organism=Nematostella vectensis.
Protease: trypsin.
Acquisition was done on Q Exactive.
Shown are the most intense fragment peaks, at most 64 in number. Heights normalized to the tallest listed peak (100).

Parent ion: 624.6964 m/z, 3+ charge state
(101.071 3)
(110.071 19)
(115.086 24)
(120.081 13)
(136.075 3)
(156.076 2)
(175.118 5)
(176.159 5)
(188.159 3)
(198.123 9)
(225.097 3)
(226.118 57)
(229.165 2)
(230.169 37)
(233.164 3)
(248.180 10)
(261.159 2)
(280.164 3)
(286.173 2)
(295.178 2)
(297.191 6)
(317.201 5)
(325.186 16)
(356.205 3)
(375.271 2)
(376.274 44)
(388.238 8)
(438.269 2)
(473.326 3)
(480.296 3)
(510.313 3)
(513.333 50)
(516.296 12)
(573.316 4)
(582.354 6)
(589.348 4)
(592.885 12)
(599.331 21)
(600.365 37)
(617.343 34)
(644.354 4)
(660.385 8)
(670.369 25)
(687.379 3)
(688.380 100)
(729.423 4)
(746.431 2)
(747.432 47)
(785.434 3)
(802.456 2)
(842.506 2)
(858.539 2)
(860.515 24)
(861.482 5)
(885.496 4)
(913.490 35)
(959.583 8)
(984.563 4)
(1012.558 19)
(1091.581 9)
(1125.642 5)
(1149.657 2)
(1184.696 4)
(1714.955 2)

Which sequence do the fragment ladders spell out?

The precursor appears at m/z 624.6964 with charge 3+; its neutral mass is 1871.067 Da.

The y series goes from the C-terminus, and its starting value is water plus a proton (19.018):
y1 376.274: +357.256 = K(+229.16)
y2 513.333: +137.059 = H
y3 600.365: +87.032 = S
y4 747.432: +147.067 = F
y5 860.515: +113.083 = L/I
y6 959.583: +99.068 = V
y8 1184.696: +225.113 = maybe P + Q; order not shown
What remains between the final y ion and the whole peptide (MH+)? 687.38 = a gap, left open

b ions, from the N-terminus, starting at a proton (1.007):
b2 388.238: +387.231 = maybe A + S, or G + T, after taking off the terminal +229.16; order not shown
b3 516.296: +128.058 = Q
b4 617.343: +101.047 = T
b5 688.380: +71.037 = A
b6 785.434: +97.054 = P
b7 913.490: +128.056 = Q
b8 1012.558: +99.068 = V
b9 1125.642: +113.084 = L/I

What the steps support is (387.231 Da)QTAPQVLFSHK(tmt); they leave the rest open. Any L could be I.

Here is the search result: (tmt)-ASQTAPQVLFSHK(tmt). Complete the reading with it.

387.231: (tmt)-AS, 387.232 by calculation
Its calculated mass is 1871.067 Da, and the precursor gives 1871.067.

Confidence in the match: confident
Ions assigned: immonium Q at 101.071, immonium H at 110.071, immonium F at 120.081, int. PQ-CO at 198.123, int. SH at 225.097, int. PQ at 226.118, intact tag at 230.169, int. LF-CO at 233.164, int. LF at 261.159, int. PQV at 325.186, y(1) at 376.274, b(2) at 388.238, int. PQVL at 438.269, y(6)²⁺ at 480.296, y(2) at 513.333, b(3) at 516.296, y(3)-H2O at 582.354, a(4) at 589.348, b(4)-H2O at 599.331, y(3) at 600.365, b(4) at 617.343, a(5) at 660.385, b(5)-H2O at 670.369, b(5) at 688.380, y(4)-H2O at 729.423, y(4) at 747.432, b(6) at 785.434, y(5)-H2O at 842.506, y(5) at 860.515, a(7) at 885.496, b(7) at 913.490, y(6) at 959.583, a(8) at 984.563, b(8) at 1012.558, b(9) at 1125.642, y(8) at 1184.696